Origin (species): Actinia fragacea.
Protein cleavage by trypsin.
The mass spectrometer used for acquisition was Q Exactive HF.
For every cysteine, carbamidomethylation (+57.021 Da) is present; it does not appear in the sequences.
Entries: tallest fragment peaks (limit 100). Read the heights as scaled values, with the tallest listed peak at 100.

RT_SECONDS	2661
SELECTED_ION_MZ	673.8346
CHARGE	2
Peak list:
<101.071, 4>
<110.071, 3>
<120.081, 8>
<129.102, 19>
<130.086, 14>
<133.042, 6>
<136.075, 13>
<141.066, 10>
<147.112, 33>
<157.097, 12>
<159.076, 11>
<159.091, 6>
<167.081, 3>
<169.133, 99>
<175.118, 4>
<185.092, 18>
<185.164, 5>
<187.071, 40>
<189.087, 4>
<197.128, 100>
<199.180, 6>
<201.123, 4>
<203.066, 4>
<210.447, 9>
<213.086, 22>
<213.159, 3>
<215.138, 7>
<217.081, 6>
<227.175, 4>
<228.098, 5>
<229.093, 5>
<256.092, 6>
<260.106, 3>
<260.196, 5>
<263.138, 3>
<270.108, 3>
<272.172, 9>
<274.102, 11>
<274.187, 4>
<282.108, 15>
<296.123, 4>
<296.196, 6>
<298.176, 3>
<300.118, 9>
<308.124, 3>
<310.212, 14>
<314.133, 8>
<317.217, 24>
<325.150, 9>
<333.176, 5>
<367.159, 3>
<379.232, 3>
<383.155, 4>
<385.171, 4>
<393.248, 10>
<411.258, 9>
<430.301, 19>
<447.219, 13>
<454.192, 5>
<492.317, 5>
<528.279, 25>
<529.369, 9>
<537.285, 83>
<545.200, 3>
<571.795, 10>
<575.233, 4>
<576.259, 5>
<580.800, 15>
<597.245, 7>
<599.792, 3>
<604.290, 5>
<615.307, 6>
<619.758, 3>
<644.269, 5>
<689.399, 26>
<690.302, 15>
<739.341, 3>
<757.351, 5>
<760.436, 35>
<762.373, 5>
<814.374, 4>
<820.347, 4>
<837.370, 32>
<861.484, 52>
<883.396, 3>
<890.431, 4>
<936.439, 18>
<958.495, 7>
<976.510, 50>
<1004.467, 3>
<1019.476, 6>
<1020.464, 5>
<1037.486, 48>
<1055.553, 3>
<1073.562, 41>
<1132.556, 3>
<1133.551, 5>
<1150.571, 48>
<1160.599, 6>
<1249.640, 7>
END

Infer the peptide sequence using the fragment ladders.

The precursor is at m/z 673.8346, its charge is 2+, and its neutral mass is 1345.655 Da.

y fragments, read from the C-terminus, starting with one water and one proton (19.018):
y1 147.112: +128.094 = K
y2 260.196: +113.084 = L/I
y3 317.217: +57.021 = G
y4 430.301: +113.084 = L/I
y5 529.369: +99.068 = V
y6 689.399: +160.030 = C(+57.02)
y7 760.436: +71.037 = A
y8 861.484: +101.048 = T
y9 976.510: +115.026 = D
y10 1073.562: +97.052 = P
y11 1160.599: +87.037 = S
Remainder from the last y ion to MH+: 186.06 = possibly W, or A + D, or E + G (order not shown)

b ladder as read from the N-terminus, with a proton (1.007) as the base:
b 187.071: +186.064 = possibly W, or A + D, or E + G (order not shown)
b 274.102: +87.031 = S

These steps get as far as [186.064 Da]SPDTACVLGLK, leaving the gaps open. L is written for L/I.

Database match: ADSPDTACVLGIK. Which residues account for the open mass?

186.064: AD, 186.064 by calculation
The peptide's calculated mass is 1345.655 Da.

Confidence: very strong, 99%
Peak identities: y1-H2O = 129.102 | y1-NH3 = 130.086 | imm(C(cam)) = 133.042 | y1 = 147.112 | a2 = 159.076 | b2 = 187.071 | b3-H2O = 256.092 | y2 = 260.196 | b3 = 274.102 | internal DSP-H2O = 282.108 | internal PDT-H2O = 296.123 | internal DSP = 300.118 | internal PDT = 314.133 | y3 = 317.217 | internal PDTA = 385.171 | y4 = 430.301 | y10-H2O++ = 528.279 | y5 = 529.369 | y10++ = 537.285 | internal PDTAC = 545.200 | y11-H2O++ = 571.795 | y11++ = 580.800 | internal PDTACV = 644.269 | y6 = 689.399 | y7 = 760.436 | y8 = 861.484 | y9-H2O = 958.495 | y9 = 976.510 | y10-H2O = 1055.553 | y10 = 1073.562 | y11 = 1160.599